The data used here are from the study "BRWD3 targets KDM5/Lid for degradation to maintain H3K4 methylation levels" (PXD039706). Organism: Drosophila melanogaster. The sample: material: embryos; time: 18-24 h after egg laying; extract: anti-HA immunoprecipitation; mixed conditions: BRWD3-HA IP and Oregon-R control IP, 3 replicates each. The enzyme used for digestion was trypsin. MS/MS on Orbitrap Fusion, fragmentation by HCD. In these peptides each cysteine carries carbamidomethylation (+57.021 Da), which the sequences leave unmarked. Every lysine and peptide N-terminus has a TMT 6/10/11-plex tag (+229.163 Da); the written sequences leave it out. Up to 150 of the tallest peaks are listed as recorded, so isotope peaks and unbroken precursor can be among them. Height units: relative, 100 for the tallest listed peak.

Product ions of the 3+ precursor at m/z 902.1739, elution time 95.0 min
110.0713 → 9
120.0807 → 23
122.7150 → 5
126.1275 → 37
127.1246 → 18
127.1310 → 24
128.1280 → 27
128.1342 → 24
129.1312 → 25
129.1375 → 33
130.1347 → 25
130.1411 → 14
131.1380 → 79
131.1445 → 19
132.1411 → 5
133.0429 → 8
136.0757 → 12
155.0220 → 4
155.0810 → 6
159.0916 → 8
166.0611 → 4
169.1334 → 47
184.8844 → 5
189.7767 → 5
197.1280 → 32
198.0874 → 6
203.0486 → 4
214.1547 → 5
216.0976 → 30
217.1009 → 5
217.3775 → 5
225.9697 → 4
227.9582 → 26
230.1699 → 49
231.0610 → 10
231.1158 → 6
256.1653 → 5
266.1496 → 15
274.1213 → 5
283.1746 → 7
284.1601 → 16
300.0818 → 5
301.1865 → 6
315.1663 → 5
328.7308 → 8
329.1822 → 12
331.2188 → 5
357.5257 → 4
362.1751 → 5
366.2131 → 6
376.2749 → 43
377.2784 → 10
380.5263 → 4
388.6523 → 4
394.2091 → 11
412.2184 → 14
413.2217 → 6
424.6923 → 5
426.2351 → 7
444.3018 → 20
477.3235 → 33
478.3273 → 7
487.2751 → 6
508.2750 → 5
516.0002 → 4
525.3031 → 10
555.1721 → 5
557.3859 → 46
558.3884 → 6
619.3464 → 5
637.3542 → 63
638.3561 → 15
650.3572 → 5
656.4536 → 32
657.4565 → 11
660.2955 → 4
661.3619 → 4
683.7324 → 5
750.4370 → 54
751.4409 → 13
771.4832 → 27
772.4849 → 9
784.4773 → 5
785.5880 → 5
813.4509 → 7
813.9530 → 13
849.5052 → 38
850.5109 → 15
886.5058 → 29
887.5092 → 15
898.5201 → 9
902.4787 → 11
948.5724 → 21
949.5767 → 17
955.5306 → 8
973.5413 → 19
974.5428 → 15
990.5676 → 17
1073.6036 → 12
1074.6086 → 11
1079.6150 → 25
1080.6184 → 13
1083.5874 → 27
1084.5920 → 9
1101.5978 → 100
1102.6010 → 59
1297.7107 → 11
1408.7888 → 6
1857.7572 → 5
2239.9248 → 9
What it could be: {"TILVDDSQPVSQLMVVICTK": "99%"}
PTMs: only the fixed ones; Chemical formula: C113[13C]8H208N26[15N]2O36S2; Calculated mass: 2703.4957 Da; Share of listed intensity explained: 82%; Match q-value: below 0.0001; Protein's organism: Drosophila melanogaster; Measured neutral mass: 2703.500 Da; Stretches of unproven order: P9-V10, S11-L13
Annotated peaks: y1 = 376.2749, y2 = 477.3235, y3 = 637.3542, y4 = 750.4370, y5 = 849.5052, y6 = 948.5724, y7 = 1079.6150, b1 = 331.2188, b2 = 444.3018, b3 = 557.3859, b4 = 656.4536, b5 = 771.4832, b6 = 886.5058, b7 = 973.5413, b8 = 1101.5978, b10 = 1297.7107, y3-H2O = 619.3464, b7-H2O = 955.5306, b8-H2O = 1083.5874, a8 = 1073.6036, internal PV-CO = 169.1334, internal PV = 197.1280, internal SQ-H2O = 198.0874, internal SQ = 216.0976, internal DD = 231.0610, internal MV = 231.1158, internal PVS-H2O = 266.1496, internal IC = 274.1213, internal PVS = 284.1601, internal VSQ = 315.1663, internal SQL = 329.1822, internal SQPV = 412.2184, internal PVSQL = 525.3031, C(cam) immonium = 133.0429, tag ion = 230.1699, reporter ion = 126.1275, reporter ion = 127.1246, reporter ion = 127.1310, reporter ion = 128.1280, reporter ion = 128.1342, reporter ion = 129.1312, reporter ion = 129.1375, reporter ion = 130.1347, reporter ion = 130.1411, reporter ion = 131.1380, reporter ion = 131.1445, reporter ion 13C = 132.1411, internal SQ 13C = 217.1009, y1 13C = 377.2784, internal SQPV 13C = 413.2217, y2 13C = 478.3273, b3 13C = 558.3884, y3 13C = 638.3561, b4 13C = 657.4565, y4 13C = 751.4409, b5 13C = 772.4849, y5 13C = 850.5109, b6 13C = 887.5092, y6 13C = 949.5767, b7 13C = 974.5428, a8 13C = 1074.6086, y7 13C = 1080.6184, b8-H2O 13C = 1084.5920, b8 13C = 1102.6010